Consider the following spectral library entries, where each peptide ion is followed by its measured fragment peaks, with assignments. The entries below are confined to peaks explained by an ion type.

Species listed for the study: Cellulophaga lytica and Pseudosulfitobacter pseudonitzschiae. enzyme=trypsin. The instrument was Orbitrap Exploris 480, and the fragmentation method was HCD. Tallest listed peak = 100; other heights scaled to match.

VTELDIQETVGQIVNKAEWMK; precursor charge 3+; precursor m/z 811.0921
102.055	12	immonium E
129.102	10	y1-18
159.092	8	immonium W
173.129	61	a2
183.113	41	b2-18
201.123	49	b2
203.103	15	int. TE-28
213.088	9	int. TE-18
231.098	27	int. TE
258.109	13	int. QE
278.153	15	y2
312.155	61	b3-18
330.167	26	b3
340.151	12	int. ELD-18
344.183	10	int. TEL
358.160	18	int. ELD
425.241	8	b4-18
443.249	11	b4
459.209	17	int. TELD
464.236	20	y3
540.269	10	b5-18
558.277	17	b5
593.278	9	y4
652.345	18	y11^2
664.305	18	y5
701.883	15	y12^2
752.404	36	y13^2
792.411	12	y6
816.922	46	y14^2
871.946	19	y15-18^2
872.444	46	y15-17^2
880.954	75	y15^2
906.458	22	y7
937.497	56	y16^2
986.501	16	y17-17^2
995.010	100	y17^2
1005.518	30	y8
1051.558	75	y18^2
1107.066	16	y19-18^2
1107.548	18	y19-17^2
1116.078	80	y19^2
1118.603	23	y9
1157.592	8	y20-18^2
1166.600	43	y20^2
1246.666	12	y10
1303.684	62	y11
1402.737	16	y12
1503.816	18	y13
1632.859	11	y14
Match probability: 99%

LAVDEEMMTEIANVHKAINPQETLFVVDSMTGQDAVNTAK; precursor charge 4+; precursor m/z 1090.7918
104.053	9	immonium M
120.081	24	immonium F
147.113	17	y1
157.134	14	a2
185.129	49	b2
218.151	11	y2
247.146	11	int. FV
284.197	13	b3
302.134	9	int. VDS
319.198	14	y3
355.163	9	int. PQE
399.223	10	b4
433.240	53	y4
528.268	10	b5
532.310	17	y5
603.346	24	y6
657.303	12	b6
718.368	30	y7
788.352	9	b7
846.429	16	y8
855.755	13	b23^3
886.432	11	y9-17
903.454	100	y9
942.460	15	b25^3
987.488	9	y10-17
1004.505	95	y10
1086.540	12	prec-17^4
1135.548	19	y11
1204.557	10	y12-18
1222.584	30	y12
1274.624	11	b23-17^2
1283.129	10	b23^2
1331.162	11	b24-17^2
1337.606	35	y13
1339.645	26	b24^2
1413.192	18	b25^2
1436.673	19	y14
1462.735	25	b26^2
1535.740	10	y15
Match probability: 99%